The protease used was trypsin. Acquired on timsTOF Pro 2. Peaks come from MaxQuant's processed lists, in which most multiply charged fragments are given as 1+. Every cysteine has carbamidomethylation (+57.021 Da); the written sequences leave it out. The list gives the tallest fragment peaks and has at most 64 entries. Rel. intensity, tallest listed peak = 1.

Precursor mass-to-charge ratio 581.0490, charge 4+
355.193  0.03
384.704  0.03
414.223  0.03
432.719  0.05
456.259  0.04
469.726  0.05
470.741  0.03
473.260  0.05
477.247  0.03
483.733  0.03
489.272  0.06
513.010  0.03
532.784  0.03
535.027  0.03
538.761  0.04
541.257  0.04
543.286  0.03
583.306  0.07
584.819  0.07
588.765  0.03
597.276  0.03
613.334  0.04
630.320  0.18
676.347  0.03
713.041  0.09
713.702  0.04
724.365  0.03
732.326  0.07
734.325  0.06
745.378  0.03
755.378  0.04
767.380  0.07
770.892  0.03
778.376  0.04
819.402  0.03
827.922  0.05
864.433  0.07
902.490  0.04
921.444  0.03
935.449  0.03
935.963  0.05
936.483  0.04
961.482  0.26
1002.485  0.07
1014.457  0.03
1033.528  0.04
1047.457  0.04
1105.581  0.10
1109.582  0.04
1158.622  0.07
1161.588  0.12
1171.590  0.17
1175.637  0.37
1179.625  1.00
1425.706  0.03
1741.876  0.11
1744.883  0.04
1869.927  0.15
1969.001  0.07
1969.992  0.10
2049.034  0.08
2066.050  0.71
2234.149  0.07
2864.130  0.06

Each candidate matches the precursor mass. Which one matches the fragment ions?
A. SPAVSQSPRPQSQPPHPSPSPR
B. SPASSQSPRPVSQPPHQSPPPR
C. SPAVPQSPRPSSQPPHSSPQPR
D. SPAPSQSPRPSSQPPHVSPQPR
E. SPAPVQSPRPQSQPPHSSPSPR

Option E. A count of matched b and y ions gives 9 for A, 5 for B, 10 for C, 7 for D and 16 for E.

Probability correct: 0.99
Peak annotations: 2066.050 [y19] | 961.482 [y9] | 630.320 [y6] | 1869.927 [y17] | 1741.876 [y16] | 1969.992 [y18 M+1] | 713.041 [y20^3] | 2049.034 [y19-NH3] | 2234.149 [y21] | 864.433 [y8] | 1969.001 [y18] | 767.380 [y7] | 432.719 [y8^2] | 827.922 [y15^2] | 456.259 [y4] | 902.490 [b9-H2O] | 1033.528 [y19^2] | 745.378 [y21^3] | 770.892 [y14-NH3^2] | 535.027 [y20^4] | 819.402 [y15-NH3^2] | 543.286 [y5]